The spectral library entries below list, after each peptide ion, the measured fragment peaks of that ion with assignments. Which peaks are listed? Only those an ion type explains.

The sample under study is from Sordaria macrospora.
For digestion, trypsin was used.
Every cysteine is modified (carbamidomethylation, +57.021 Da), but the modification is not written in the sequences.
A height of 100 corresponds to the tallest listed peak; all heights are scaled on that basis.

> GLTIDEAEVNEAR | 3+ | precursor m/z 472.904
102.055	24	imm E
143.118	63	a2
158.093	4	y1-NH3
171.113	18	b2
175.119	17	y1
187.144	47	int LT-CO
201.087	7	int EA
214.119	3	int VN
215.139	11	int LT
217.081	5	int DE-CO
244.092	5	int NE
244.166	4	a3
245.077	12	int DE
246.156	37	y2
254.150	8	b3-H2O
272.161	9	b3
294.659	4	y5++
298.103	3	int DEA-H2O
316.112	8	int DEA
330.166	10	int TID
357.187	4	y3-H2O
367.234	4	b4-H2O
375.198	19	y3
445.156	5	int DEAE
489.242	100	y4
571.285	4	y5-NH3
588.311	60	y5
611.306	7	b6-H2O
682.338	13	b7-H2O
699.344	10	y6-H2O
717.352	29	y6
788.391	20	y7
811.385	9	b8-H2O
899.416	4	y8-H2O
917.429	10	y8
1032.460	37	y9
Certainty: secure

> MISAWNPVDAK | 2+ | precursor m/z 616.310
86.095	28	imm L/I
104.053	16	imm M
129.102	8	y1-H2O
130.086	1	y1-NH3
147.113	2	y1
159.076	2	int SA
159.092	8	imm W
201.123	2	y2-NH3
217.136	100	a2
218.150	6	y2
245.132	16	b2
301.129	7	int WN
311.170	1	int NPV
312.155	5	int PVD
314.154	6	b3-H2O
332.163	5	b3
333.177	9	y3
383.191	4	int PVDA
385.192	4	b4-H2O
426.200	3	int NPVD
459.196	3	int SAWN
511.287	3	y5-H2O
529.298	40	y5
626.307	3	y6-NH3
643.339	19	y6
829.419	18	y7
987.486	57	y9
Certainty: secure

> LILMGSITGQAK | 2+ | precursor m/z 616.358
104.053	1	imm M
147.113	2	y1
199.180	100	a2
217.137	20	int LM-CO
218.149	6	y2
227.175	94	b2
245.132	10	int LM
287.134	2	int TGQ
302.154	2	int LMG
328.198	1	y3-H2O
329.182	2	y3-NH3
340.259	26	b3
346.208	5	y3
358.170	2	int TGQA
358.214	3	int ILM
359.191	2	int GSIT
403.230	16	y4
487.251	2	y5-NH3
504.277	27	y5
704.390	15	y7
761.416	98	y8
874.441	2	y9-H2O
892.456	66	y9
987.529	4	y10-H2O
1005.539	75	y10
1118.627	3	y11
Certainty: secure

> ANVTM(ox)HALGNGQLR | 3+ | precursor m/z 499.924
110.069	21	imm H
169.060	27	b2-NH3
175.118	15	y1
186.087	79	b2
209.103	10	int HA
268.131	3	b3-NH3
271.178	2	y2-NH3
285.101	7	int M(ox)H
285.155	6	b3
288.203	6	y2
356.140	5	int M(ox)HA
369.177	3	b4-NH3
386.148	5	int TM(ox)H
457.185	8	int TM(ox)HA
473.282	19	y4
524.787	7	y10-CH4SO++
556.783	13	y10++
587.323	17	y5
607.309	21	y11++
627.316	10	y6-NH3
644.346	96	y6
653.268	2	b6-NH3
705.347	3	y13-NH3++
724.312	6	b7-NH3
740.401	4	y7-NH3
757.429	78	y7
811.437	5	y8-NH3
828.468	82	y8
965.525	100	y9
1048.563	3	y10-CH4SO
1149.608	22	y11-CH4SO
1195.587	5	y11-H2O
1312.677	24	y12
Certainty: secure